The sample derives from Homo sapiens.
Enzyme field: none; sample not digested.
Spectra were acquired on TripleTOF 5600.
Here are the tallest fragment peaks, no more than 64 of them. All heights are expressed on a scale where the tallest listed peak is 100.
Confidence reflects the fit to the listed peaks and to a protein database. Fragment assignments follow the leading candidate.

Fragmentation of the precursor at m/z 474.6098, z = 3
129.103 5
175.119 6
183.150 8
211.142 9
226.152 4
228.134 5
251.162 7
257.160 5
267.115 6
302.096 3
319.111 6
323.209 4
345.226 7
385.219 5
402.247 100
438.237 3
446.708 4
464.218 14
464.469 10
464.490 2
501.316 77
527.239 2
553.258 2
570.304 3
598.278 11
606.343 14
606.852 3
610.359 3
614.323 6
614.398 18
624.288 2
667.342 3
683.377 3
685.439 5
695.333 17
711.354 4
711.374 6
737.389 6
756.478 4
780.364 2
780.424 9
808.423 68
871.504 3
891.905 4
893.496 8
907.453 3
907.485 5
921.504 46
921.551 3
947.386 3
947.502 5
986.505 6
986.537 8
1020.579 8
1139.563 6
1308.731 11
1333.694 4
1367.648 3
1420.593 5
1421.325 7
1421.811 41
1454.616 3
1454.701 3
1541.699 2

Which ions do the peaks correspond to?
y1 = 175.119, a2 = 183.150, b2 = 211.142, internal VGA = 228.134, y5++ = 251.162, y2-NH3 = 257.160, internal PPK = 323.209, y3 = 345.226, y4-NH3 = 385.219, y4 = 402.247, internal PPKD = 438.237, y5 = 501.316, y12++ = 606.343, y6 = 614.398, y7 = 685.439, b7 = 737.389, y8 = 756.478, a8 = 780.424, b8 = 808.423, y9 = 871.504, b9 = 921.504, y10 = 986.537, b10 = 1020.579, y13 = 1308.731, parent = 1421.811

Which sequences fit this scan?
1. LPPKDDAAIVGAVR (confidence 0.99)

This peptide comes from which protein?
Solute carrier family 2, facilitated glucose transporter member 6 (SLC2A6, Q9UGQ3), residues 309 to 322.